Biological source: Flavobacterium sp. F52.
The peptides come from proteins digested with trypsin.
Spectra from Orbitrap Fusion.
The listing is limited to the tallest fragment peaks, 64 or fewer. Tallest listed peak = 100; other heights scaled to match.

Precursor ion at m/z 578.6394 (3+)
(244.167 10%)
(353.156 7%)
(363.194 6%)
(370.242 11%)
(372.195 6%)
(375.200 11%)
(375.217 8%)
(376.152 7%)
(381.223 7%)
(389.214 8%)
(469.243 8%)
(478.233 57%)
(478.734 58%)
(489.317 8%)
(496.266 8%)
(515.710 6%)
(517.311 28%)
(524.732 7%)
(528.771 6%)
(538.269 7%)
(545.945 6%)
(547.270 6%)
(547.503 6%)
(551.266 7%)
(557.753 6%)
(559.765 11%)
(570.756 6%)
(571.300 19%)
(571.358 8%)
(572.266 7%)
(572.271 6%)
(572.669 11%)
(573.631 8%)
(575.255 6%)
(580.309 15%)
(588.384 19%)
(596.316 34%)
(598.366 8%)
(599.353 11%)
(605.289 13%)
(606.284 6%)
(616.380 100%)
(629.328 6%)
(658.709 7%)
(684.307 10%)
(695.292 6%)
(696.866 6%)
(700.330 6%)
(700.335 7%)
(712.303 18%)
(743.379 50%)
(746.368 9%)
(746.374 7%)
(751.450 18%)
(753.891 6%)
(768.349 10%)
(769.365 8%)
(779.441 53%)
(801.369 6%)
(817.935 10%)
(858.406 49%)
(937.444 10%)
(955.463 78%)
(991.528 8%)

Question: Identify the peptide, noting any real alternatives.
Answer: KIQFVYPDFTNHPK - 99%

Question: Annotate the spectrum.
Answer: 244.167 -> y2; 381.223 -> y3; 596.316 -> y5; 743.379 -> y6; 372.195 -> y6(2+); 858.406 -> y7; 955.463 -> y8; 478.233 -> y8(2+); 559.765 -> y9(2+); 370.242 -> b3; 517.311 -> b4; 616.380 -> b5; 779.441 -> b6; 991.528 -> b8; 496.266 -> b8(2+); 363.194 -> y6-18(2+); 937.444 -> y8-18; 598.366 -> b5-18; 599.353 -> b5-17; 489.317 -> a4; 588.384 -> a5; 751.450 -> a6; 353.156 -> internal TNH; 375.200 -> internal QFV; 376.152 -> internal YPD; 389.214 -> internal IQF; 712.303 -> internal PDFTNH; 478.734 -> y8(2+)+i

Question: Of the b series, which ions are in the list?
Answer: b3, b4, b5, b6 and b8.

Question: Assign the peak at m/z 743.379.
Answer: Assignment for m/z 743.379: y6, i.e. the last 6 residues (FTNHPK), charge 1+.

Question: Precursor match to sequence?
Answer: Calc. m/z 578.6385, error +1.5 ppm.